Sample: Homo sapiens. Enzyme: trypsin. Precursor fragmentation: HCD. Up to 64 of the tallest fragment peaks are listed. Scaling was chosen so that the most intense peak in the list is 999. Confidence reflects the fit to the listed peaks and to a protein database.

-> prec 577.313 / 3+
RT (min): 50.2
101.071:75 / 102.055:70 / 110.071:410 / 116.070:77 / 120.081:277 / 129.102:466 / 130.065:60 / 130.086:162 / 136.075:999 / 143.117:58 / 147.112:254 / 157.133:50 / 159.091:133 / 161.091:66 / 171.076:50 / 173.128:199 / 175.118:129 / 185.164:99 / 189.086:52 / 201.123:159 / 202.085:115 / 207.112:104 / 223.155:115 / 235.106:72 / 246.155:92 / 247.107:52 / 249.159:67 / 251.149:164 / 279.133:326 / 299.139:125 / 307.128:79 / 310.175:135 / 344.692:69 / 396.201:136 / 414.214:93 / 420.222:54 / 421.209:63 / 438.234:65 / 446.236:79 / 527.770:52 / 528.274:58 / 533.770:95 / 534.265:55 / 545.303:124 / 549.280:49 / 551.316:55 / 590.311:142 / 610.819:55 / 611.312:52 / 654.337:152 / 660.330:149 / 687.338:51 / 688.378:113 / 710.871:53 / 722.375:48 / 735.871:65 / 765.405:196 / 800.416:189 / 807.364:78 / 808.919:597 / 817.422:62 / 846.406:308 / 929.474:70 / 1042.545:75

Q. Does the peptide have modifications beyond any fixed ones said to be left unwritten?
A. The answer is no.

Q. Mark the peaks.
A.
101.071,immonium Q
102.055,immonium E
110.071,immonium H
129.102,y1-H2O
130.086,y1-NH3
136.075,immonium Y
147.112,y1
173.128,a2
201.123,b2
223.155,internal HL-CO
251.149,internal HL
310.175,y2
344.692,y5 2+
420.222,y3-H2O
421.209,y3-NH3
438.234,y3
551.316,y4
590.311,b10 2+
688.378,y5
710.871,b12 2+
765.405,y12 2+
800.416,b7
808.919,y13 2+
817.422,y6
1042.545,b9

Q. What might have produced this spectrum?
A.
1. ISSLRNELEHLQYK (confidence 0.99)

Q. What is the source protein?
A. BBSome complex member BBS7 (BBS7, Q8IWZ6), residues 342 to 355.

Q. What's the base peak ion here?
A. m/z: 136.075 | Ion: immonium Y | Description: the immonium ion of tyrosine